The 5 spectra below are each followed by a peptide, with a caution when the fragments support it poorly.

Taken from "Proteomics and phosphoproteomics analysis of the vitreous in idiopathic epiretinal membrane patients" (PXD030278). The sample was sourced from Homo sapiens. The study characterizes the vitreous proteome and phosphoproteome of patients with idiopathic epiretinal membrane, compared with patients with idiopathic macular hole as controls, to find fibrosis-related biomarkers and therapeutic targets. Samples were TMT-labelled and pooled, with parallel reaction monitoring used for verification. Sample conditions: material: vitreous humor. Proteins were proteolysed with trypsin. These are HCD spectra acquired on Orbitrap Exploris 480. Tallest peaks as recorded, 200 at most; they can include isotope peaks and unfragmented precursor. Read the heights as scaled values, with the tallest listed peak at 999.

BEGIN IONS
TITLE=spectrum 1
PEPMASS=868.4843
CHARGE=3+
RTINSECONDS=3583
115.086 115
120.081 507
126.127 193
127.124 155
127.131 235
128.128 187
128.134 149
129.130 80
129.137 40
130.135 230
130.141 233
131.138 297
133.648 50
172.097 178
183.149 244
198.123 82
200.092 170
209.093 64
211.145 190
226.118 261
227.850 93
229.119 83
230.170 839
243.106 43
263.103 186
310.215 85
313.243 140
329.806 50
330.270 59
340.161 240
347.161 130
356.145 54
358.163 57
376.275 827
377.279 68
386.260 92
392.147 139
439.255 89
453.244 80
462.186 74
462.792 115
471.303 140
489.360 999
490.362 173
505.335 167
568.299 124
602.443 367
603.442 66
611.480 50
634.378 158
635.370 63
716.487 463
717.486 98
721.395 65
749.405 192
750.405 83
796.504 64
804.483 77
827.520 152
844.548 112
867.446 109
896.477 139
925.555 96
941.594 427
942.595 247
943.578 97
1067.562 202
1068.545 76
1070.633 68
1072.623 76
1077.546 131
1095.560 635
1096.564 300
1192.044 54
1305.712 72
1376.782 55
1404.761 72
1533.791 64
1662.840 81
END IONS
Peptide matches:
* (+229.16)-VFDEFK(+100.02)PLVEEPQNLIK(+229.16) [90%]
Error: +0.4 ppm | Bonds covered: 10 of 16 | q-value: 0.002 | Organism: Homo sapiens | Precursor neutral mass: 2602.431 Da
Matched peaks:
- 376.28: y1
- 489.36: y2
- 602.44: y3
- 716.49: y4
- 844.55: y5
- 941.59: y6
- 471.30: y6 2+
- 1070.63: y7
- 1095.56: b6
- 1305.71: b8
- 1404.76: b9
- 1533.79: b10
- 1662.84: b11
- 827.52: y5-NH3
- 462.79: y6-NH3 2+
- 1077.55: b6-H2O
- 1067.56: a6
- 183.15: int PL-CO
- 198.12: int PQ-CO
- 211.15: int PL
- 226.12: int PQ
- 229.12: int VE
- 243.11: int QN
- 263.10: int FD
- 310.22: int PLV
- 340.16: int PQN
- 356.15: int EEP
- 358.16: int VEE
- 392.15: int FDE
- 439.26: int K(+100.02)PL
- 453.24: int PQNL
- 568.30: int PLVEE
- 120.08: imm. F
- 230.17: tag ion
- 126.13: reporter ion
- 127.12: reporter ion
- 127.13: reporter ion
- 128.13: reporter ion
- 128.13: reporter ion
- 129.13: reporter ion
- 129.14: reporter ion
- 130.14: reporter ion
- 130.14: reporter ion
- 131.14: reporter ion
- 377.28: y1 M+1
- 490.36: y2 M+1
- 603.44: y3 M+1
- 717.49: y4 M+1
- 942.60: y6 M+1
- 1096.56: b6 M+1

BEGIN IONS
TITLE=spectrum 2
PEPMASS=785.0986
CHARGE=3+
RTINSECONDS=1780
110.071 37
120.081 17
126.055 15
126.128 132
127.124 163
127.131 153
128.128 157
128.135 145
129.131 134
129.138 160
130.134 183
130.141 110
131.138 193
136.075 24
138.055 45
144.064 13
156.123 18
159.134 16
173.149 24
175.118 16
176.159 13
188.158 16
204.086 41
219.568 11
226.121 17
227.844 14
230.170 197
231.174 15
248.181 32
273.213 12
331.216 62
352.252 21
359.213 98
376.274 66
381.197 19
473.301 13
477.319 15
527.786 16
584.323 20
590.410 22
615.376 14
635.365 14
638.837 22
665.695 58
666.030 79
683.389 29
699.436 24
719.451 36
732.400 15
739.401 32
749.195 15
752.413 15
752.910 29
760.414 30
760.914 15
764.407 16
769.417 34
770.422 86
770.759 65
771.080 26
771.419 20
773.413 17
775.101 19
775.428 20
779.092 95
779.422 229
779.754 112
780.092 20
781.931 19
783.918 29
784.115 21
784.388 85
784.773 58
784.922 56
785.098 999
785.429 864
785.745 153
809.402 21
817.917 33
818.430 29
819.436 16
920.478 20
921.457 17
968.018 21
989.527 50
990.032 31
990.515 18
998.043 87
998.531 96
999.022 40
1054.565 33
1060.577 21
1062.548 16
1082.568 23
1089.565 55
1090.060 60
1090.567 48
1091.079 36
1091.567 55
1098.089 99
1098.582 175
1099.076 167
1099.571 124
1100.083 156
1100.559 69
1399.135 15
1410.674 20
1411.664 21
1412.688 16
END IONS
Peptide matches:
* (+229.16)-EPQVYTLPPSRDELTK(+229.16) + a sodium ion in place of a proton (+21.982 Da) (site open) [90%]
Precursor neutral mass: 2352.274 Da
Matched peaks:
- 376.27: y1
- 477.32: y2
- 590.41: y3
- 719.45: y4
- 998.04: y15 2+
- 665.70: y15 3+
- 359.21: b1
- 584.32: b3
- 683.39: b4
- 1060.58: b7
- 817.92: b12 2+
- 989.53: b15 2+
- 1082.57: y7-NH3
- 638.84: y9-NH3 2+
- 809.40: b12-NH3 2+
- 331.22: a1
- 779.09: precursor-H2O 3+
- 779.42: precursor-NH3 3+
- 785.10: precursor 3+
- 136.08: imm. Y
- 230.17: tag ion
- 126.13: reporter ion
- 127.12: reporter ion
- 127.13: reporter ion
- 128.13: reporter ion
- 128.14: reporter ion
- 129.13: reporter ion
- 129.14: reporter ion
- 130.13: reporter ion
- 130.14: reporter ion
- 131.14: reporter ion
- 231.17: tag ion M+1
- 666.03: y15 3+ M+1
- 779.75: precursor-NH3 3+ M+1
- 780.09: precursor-NH3 3+ M+2
- 785.43: precursor 3+ M+1
- 990.03: b15 2+ M+1

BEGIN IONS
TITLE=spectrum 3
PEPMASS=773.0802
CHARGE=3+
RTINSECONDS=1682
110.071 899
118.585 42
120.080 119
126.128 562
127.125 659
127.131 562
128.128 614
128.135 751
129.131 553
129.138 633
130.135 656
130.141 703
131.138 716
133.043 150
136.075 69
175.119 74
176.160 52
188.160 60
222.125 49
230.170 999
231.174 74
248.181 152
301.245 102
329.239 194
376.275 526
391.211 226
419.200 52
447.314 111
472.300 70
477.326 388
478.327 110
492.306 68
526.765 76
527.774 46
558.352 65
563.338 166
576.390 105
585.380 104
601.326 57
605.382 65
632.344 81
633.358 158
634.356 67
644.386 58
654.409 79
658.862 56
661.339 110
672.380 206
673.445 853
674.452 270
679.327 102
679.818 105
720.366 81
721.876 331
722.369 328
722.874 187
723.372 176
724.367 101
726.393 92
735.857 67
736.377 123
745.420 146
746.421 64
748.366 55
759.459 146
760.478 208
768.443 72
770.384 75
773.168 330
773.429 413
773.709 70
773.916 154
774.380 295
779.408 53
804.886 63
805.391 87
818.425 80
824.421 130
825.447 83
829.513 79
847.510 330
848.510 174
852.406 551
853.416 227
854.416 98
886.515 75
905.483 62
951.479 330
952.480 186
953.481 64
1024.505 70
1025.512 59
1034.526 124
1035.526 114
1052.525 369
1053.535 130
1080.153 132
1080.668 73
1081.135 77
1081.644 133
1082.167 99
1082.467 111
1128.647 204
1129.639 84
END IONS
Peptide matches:
* (+229.16)-VYAC(+57.02)EVTHQ(-17.03)GLSSPVTK(+229.16) [70%]
Precursor neutral mass: 2316.219 Da
Matched peaks:
- 376.28: y1
- 477.33: y2
- 576.39: y3
- 673.45: y4
- 760.48: y5
- 847.51: y6
- 1128.65: y9
- 633.36: y10 2+
- 329.24: b1
- 492.31: b2
- 563.34: b3
- 852.41: b5
- 951.48: b6
- 1052.53: b7
- 679.33: b10 2+
- 735.86: b11 2+
- 1034.53: b7-H2O
- 770.38: b12-H2O 2+
- 301.25: a1
- 824.42: a5
- 110.07: imm. H
- 133.04: imm. C(cam)
- 136.08: imm. Y
- 230.17: tag ion
- 126.13: reporter ion
- 127.13: reporter ion
- 127.13: reporter ion
- 128.13: reporter ion
- 128.14: reporter ion
- 129.13: reporter ion
- 129.14: reporter ion
- 130.14: reporter ion
- 130.14: reporter ion
- 131.14: reporter ion
- 231.17: tag ion M+1
- 478.33: y2 M+1
- 674.45: y4 M+1
- 848.51: y6 M+1
- 853.42: b5 M+1
- 854.42: b5 M+2
- 952.48: b6 M+1
- 953.48: b6 M+2
- 1035.53: b7-H2O M+1
- 1053.54: b7 M+1

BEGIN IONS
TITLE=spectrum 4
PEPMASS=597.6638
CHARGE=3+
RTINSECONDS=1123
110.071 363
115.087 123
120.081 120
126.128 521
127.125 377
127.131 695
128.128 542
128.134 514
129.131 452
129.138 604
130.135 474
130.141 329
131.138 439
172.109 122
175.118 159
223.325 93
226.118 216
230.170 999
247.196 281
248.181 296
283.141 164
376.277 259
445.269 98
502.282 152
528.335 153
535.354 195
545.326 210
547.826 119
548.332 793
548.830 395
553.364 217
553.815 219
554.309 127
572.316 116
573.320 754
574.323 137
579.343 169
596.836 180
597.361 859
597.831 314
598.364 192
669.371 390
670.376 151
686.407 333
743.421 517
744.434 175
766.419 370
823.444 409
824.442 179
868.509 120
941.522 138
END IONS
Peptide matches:
* (+229.16)-GSAGALGPQGPPGAP(+15.99)GVR [65%]
Precursor neutral mass: 1789.970 Da
Matched peaks:
- 175.12: y1
- 572.32: y6
- 669.37: y7
- 766.42: y8
- 823.44: y9
- 445.27: b3
- 502.28: b4
- 573.32: b5
- 686.41: b6
- 743.42: b7
- 545.33: a5
- 226.12: int PGA
- 283.14: int GPQ
- 230.17: tag ion
- 126.13: reporter ion
- 127.13: reporter ion
- 127.13: reporter ion
- 128.13: reporter ion
- 128.13: reporter ion
- 129.13: reporter ion
- 129.14: reporter ion
- 130.14: reporter ion
- 130.14: reporter ion
- 131.14: reporter ion
- 574.32: b5 M+1
- 670.38: y7 M+1
- 824.44: y9 M+1

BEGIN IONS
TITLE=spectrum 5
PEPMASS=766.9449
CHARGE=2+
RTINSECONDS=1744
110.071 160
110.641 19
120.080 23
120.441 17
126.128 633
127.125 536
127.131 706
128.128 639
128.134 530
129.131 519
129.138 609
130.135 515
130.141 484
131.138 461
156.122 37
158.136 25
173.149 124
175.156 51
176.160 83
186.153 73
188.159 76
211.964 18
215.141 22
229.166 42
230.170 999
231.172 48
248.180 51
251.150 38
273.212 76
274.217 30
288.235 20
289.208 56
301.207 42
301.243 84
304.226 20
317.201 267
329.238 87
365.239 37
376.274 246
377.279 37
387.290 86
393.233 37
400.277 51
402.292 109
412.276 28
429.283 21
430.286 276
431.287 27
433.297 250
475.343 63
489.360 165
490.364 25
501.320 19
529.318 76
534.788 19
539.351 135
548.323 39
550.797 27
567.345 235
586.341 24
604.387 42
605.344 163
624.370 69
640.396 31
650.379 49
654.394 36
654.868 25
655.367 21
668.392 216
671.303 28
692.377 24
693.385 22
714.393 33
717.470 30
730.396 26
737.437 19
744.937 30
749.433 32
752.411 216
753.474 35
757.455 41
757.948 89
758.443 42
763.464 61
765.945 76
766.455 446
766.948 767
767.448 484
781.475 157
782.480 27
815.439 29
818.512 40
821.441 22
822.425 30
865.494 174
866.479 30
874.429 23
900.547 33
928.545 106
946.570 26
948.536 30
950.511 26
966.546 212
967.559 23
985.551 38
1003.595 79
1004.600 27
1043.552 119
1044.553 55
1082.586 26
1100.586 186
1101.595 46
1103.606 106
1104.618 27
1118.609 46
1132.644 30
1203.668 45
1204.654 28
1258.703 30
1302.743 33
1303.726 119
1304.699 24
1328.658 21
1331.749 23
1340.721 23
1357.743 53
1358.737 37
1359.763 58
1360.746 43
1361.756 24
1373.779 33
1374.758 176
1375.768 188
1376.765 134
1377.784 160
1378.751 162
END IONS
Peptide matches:
* (+229.16)-SLHTLFGD(+57.02)K(+229.16) [90%]
Error: -0.8 ppm | Bonds covered: 8 of 8 | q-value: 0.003 | Organism: Homo sapiens | Precursor neutral mass: 1531.875 Da
Matched peaks:
- 376.27: y1
- 548.32: y2
- 605.34: y3
- 752.41: y4
- 865.49: y5
- 966.55: y6
- 1103.61: y7
- 317.20: b1
- 430.29: b2
- 567.35: b3
- 668.39: b4
- 781.48: b5
- 928.55: b6
- 948.54: y6-H2O
- 412.28: b2-H2O
- 650.38: b4-H2O
- 763.46: b5-H2O
- 289.21: a1
- 402.29: a2
- 539.35: a3
- 640.40: a4
- 900.55: a6
- 766.95: precursor 2+
- 110.07: imm. H
- 120.08: imm. F
- 230.17: tag ion
- 126.13: reporter ion
- 127.13: reporter ion
- 127.13: reporter ion
- 128.13: reporter ion
- 128.13: reporter ion
- 129.13: reporter ion
- 129.14: reporter ion
- 130.14: reporter ion
- 130.14: reporter ion
- 131.14: reporter ion
- 231.17: tag ion M+1
- 377.28: y1 M+1
- 431.29: b2 M+1
- 767.45: precursor 2+ M+1
- 782.48: b5 M+1
- 1104.62: y7 M+1